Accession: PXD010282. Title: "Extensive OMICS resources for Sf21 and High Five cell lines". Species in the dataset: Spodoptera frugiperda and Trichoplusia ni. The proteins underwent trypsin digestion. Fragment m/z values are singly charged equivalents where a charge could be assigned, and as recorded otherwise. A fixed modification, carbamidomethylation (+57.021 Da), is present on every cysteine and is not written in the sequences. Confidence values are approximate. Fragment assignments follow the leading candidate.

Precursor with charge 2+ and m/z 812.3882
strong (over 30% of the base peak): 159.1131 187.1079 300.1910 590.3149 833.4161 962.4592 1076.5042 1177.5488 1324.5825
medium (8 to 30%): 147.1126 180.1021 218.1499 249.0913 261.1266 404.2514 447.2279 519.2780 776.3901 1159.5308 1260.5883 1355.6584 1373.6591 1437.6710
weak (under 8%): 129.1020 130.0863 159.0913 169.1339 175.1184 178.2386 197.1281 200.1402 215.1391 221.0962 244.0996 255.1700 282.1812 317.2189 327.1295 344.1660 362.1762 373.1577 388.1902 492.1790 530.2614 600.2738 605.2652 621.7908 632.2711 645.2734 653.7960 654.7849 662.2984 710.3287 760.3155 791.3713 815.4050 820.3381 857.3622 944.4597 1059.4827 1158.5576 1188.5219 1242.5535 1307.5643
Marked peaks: y1 = 147.1126; y2 = 218.1499; y3 = 317.2189; y4 = 404.2514; y5 = 519.2780; y6 = 590.3149; y7 = 776.3901; y8 = 833.4161; y9 = 962.4592; y10 = 1076.5042; y11 = 1177.5488; y12 = 1324.5825; y13 = 1437.6710; b2 = 187.1079; b3 = 300.1910; b4 = 447.2279; b12 = 1307.5643; y1-H2O = 129.1020; y1-NH3 = 130.0863; y2-H2O = 200.1402; y8-H2O = 815.4050; y10-NH3 = 1059.4827; y11-H2O = 1159.5308; y12-CH4SO = 1260.5883; y12-H2O++ = 653.7960; y13-H2O++ = 710.3287; b3-H2O = 282.1812; b5-H2O = 530.2614; a2 = 159.1131; internal-M(+15.99)T-CO = 221.0962; internal-M(+15.99)T = 249.0913; internal-LM(+15.99) = 261.1266; internal-LM(+15.99)T-H2O = 344.1660; internal-LM(+15.99)T = 362.1762; internal-M(+15.99)TNE = 492.1790; immonium W = 159.0913
Ranked matches:
  SVLM(+15.99)TNEGWADSVAK - 99%
Calculated monoisotopic mass: 1622.7610 Da | Intensity explained: 82% | Bonds covered: 13 of 14 | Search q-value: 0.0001 | Measured neutral mass: 1622.762 Da | Residues whose order the peaks leave open: S1-V2